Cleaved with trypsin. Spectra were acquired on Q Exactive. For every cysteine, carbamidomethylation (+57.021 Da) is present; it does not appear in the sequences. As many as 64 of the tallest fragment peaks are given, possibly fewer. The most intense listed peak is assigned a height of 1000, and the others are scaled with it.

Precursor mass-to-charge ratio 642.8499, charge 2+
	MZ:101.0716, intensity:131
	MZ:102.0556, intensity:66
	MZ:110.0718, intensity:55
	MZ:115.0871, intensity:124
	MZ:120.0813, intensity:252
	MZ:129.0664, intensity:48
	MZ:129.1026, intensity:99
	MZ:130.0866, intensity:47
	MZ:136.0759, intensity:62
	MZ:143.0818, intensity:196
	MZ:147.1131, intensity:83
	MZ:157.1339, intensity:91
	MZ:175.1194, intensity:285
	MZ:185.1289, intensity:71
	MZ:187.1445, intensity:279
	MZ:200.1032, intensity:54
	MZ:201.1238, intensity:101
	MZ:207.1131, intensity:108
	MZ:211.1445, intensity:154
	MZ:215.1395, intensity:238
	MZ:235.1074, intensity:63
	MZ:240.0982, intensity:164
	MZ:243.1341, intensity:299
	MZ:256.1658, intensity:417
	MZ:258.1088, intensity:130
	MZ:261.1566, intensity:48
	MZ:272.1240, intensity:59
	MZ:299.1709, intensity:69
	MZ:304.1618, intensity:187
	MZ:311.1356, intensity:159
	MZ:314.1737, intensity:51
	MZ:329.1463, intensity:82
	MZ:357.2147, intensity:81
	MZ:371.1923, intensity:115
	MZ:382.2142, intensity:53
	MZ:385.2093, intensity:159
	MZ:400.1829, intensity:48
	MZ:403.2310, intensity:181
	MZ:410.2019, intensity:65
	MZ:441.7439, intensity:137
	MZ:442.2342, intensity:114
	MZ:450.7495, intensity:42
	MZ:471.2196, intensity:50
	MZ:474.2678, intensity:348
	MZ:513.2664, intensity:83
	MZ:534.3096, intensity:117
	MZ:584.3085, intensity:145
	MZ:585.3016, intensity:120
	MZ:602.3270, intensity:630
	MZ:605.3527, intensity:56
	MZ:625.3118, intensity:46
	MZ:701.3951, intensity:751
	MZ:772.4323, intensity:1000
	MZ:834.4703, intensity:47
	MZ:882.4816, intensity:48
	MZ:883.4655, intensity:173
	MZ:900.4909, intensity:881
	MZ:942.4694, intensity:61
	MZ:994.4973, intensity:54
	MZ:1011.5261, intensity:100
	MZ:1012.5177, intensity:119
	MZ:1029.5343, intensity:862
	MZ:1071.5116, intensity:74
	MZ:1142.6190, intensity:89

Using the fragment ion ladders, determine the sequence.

Taking the precursor at m/z 642.8499 with its charge of 2+, we get a neutral mass of 1283.685 Da.

y series, C-terminal residue first, counted from water plus a proton (19.018):
y1 175.1194: +156.1016 = R
y2 304.1618: +129.0424 = E
y3 403.2310: +99.0692 = V
y4 474.2678: +71.0368 = A
y5 602.3270: +128.0592 = Q
y6 701.3951: +99.0681 = V
y7 772.4323: +71.0372 = A
y8 900.4909: +128.0586 = Q
y9 1029.5343: +129.0434 = E
y10 1142.6190: +113.0847 = L/I
Beyond the last y ion, up to the whole peptide (MH+): 142.07 = a mass that would fit A + A

b ladder as read from the N-terminus, with a proton (1.007) as the base:
b2 143.0818: +142.0745 = a mass that would fit A + A
b3 256.1658: +113.0840 = L/I
b4 385.2093: +129.0435 = E
b5 513.2664: +128.0571 = Q
b6 584.3085: +71.0421 = A

What the steps support is [gap 142.0745]LEQAVQAVER; they leave the rest open. Each L may be isoleucine.

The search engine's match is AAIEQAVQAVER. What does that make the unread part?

The gap of 142.0745 is AA, calculated 142.074.
Whole peptide: calculated 1283.683 Da, measured 1283.685.

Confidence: 99%
Interpreted peaks: y(1) = 175.1194, y(2) = 304.1618, y(3) = 403.2310, y(4) = 474.2678, y(5) = 602.3270, y(6) = 701.3951, y(7) = 772.4323, y(8) = 900.4909, y(8) 2+ = 450.7495, y(9) = 1029.5343, y(10) = 1142.6190, b(2) = 143.0818, b(3) = 256.1658, b(4) = 385.2093, b(5) = 513.2664, b(6) = 584.3085, y(5)-NH3 = 585.3016, y(8)-NH3 = 883.4655, y(8)-H2O 2+ = 441.7439, y(8)-NH3 2+ = 442.2342, y(9)-H2O = 1011.5261, a(2) = 115.0871, a(4) = 357.2147, AI-CO internal = 157.1339, AI internal = 185.1289, QA internal = 200.1032, IE-CO internal = 215.1395, EQ-H2O internal = 240.0982, IE internal = 243.1341, EQ internal = 258.1088, QAV internal = 299.1709, EQA-H2O internal = 311.1356, AIE internal = 314.1737, EQA internal = 329.1463, IEQ internal = 371.1923, Q immonium = 101.0716, E immonium = 102.0556, y(9)-H2O 13C = 1012.5177